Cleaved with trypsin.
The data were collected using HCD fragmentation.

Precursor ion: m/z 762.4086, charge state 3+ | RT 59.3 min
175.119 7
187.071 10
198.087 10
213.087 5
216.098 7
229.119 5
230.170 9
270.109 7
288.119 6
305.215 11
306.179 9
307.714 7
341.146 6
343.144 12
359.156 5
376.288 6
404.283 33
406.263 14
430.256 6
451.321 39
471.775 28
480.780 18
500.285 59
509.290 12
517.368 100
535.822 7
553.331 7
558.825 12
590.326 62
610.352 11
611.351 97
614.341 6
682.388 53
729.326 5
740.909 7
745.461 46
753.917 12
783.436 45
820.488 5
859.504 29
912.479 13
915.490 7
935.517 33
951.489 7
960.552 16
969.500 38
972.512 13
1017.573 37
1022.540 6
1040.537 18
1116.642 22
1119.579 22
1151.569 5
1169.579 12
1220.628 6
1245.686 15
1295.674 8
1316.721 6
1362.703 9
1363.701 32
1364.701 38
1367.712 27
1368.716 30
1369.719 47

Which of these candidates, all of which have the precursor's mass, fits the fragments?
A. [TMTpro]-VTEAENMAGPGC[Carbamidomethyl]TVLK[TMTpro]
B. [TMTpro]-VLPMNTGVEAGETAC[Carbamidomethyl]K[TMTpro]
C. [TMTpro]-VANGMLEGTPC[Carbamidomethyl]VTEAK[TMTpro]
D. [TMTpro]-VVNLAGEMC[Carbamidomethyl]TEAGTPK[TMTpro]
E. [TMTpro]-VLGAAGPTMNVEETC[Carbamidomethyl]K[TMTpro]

B. Looking at matched b and y ions, we get 2 for A, 18 for B, 2 for C, 2 for D and 5 for E.

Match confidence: 99%
Matched peaks: b2 = 517.368; y2 = 611.351; y3 = 682.388; b4 = 745.461; y4 = 783.436; y1 = 451.321; y6 = 969.500; b7 = 1017.573; b1 = 404.283; b5 = 859.504; b8 = 1116.642; y7 = 1040.537; b6 = 960.552; b9 = 1245.686; y5 = 912.479; internal PMN = 343.144; y8 = 1169.579; cleaved tag = 305.215; internal GE = 187.071; internal NT-H2O = 198.087; y2 2+ = 306.179; y6-H2O = 951.489; internal GET-H2O = 270.109; internal NT = 216.098; b10 = 1316.721; internal GET = 288.119; a1 = 376.288; internal VE = 229.119; y8-H2O = 1151.569; internal AGET = 359.156